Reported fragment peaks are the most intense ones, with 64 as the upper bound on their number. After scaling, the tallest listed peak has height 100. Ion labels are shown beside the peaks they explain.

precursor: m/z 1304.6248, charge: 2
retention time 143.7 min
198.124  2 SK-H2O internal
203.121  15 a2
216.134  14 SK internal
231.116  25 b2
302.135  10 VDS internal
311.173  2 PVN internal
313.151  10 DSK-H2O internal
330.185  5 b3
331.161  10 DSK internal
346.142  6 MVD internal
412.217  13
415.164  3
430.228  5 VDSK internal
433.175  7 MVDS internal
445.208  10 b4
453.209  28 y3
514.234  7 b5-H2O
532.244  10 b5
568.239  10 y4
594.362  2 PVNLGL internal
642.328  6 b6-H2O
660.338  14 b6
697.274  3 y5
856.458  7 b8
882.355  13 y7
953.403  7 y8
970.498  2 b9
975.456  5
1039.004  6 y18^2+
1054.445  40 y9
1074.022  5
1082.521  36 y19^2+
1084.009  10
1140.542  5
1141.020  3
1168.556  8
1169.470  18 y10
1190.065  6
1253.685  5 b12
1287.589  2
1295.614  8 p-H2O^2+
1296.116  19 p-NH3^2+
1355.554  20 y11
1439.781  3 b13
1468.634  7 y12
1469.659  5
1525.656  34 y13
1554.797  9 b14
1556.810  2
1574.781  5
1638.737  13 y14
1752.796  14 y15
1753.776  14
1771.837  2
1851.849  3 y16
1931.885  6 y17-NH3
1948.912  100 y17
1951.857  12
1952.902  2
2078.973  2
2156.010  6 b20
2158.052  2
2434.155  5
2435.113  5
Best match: VMVDSKPVNLGLWDTAGQEDYDR [99%]
Elemental formula: C113H174N30O39S
Intensity explained: 83%
Bond coverage: 18 of 22
Precursor neutral mass: 2607.235 Da

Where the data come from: Source organism: Homo sapiens. Sample details: material: peripheral blood mononuclear cell nuclear extract; treatment: none (nuclear proteome); extract: nuclear extract, FASP digest; method: label-free, SAX fractionation; fraction: SAX pH 3. Fragmentation used: HCD.